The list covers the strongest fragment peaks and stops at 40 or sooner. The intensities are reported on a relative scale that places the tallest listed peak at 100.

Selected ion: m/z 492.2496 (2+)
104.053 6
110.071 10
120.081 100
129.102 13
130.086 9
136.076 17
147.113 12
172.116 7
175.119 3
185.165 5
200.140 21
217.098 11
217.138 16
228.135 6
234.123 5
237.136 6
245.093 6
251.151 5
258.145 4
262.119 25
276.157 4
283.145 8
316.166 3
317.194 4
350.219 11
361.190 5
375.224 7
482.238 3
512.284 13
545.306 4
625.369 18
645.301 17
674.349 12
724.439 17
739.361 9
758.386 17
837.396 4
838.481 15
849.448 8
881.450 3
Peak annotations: 136.076 (immonium Y); 217.138 (a2); 129.102 (y1-H2O); 147.113 (y1); 739.361 (y6); 130.086 (y1-NH3); 104.053 (immonium M); 837.396 (b7)
Possible peptides:
#1 MISYDNLK, 65%
Observed mass: 982.485 Da

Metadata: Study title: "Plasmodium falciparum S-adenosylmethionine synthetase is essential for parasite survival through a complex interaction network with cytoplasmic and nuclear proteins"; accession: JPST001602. Sample conditions: organism: Plasmodium falciparum; strain: NF54; extract: streptavidin pull-down of biotinylated proteins; method: nanoLC-MS/MS Orbitrap Exploris 480 DDA positive mode. The protease used was trypsin. Fragmented using HCD.